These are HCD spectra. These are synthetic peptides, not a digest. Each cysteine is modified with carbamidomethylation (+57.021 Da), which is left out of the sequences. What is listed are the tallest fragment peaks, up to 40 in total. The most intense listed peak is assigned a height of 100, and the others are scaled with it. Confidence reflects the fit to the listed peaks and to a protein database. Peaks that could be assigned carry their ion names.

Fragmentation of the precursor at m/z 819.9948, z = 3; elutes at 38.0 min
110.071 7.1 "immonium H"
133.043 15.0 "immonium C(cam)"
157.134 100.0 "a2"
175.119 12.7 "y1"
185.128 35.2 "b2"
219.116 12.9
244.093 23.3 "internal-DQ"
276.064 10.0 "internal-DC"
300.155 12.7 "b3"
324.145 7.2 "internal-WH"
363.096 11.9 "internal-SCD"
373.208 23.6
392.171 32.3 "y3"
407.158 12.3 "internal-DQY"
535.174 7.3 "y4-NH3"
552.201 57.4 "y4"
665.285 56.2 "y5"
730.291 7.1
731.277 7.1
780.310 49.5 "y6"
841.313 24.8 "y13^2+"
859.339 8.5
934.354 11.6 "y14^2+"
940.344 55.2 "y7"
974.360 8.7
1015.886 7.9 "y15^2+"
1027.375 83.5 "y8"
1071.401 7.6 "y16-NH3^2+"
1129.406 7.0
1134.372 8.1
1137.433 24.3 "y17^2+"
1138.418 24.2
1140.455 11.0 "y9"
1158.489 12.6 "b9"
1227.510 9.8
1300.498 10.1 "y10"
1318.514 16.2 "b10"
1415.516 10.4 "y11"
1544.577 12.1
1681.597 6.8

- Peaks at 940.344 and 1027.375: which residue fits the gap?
  The match is serine (S): gap 87.031, residue mass 87.032.

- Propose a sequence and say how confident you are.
  AIDQYWHEDCLSCDLCGCR 99%

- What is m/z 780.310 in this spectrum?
  The m/z 780.310 peak is y6, meaning the last 6 residues (DLCGCR), charge 1+.

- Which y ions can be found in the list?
  y1, y3, y4, y5, y6, y7, y8, y9, y10, y11, y13, y14, y15 and y17.

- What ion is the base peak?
  The identity of the m/z 157.134 peak is a2: the first 2 residues (AI), charge 1+, minus CO.

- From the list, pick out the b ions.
  b2, b3, b9 and b10.